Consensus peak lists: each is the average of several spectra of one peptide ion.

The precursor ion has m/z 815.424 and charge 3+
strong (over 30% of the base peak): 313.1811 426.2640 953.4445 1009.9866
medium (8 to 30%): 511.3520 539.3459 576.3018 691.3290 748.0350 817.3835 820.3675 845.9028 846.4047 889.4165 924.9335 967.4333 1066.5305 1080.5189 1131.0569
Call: ALQLIGASPQHTFIFEDSASGVR [secure, 99%]
Assigned peaks:
b3	313.1811
b4	426.2640
a5	511.3520
b5	539.3459
y6	576.3018
y7	691.3290
y8	820.3675
y15²⁺	845.9028
y15²⁺+i	846.4047
y16²⁺	889.4165
y17²⁺	924.9335
y18²⁺	953.4445
y9	967.4333
y19²⁺	1009.9866
y20²⁺	1066.5305
y10	1080.5189

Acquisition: The sample derives from Zea mays. Dissociation method: CID.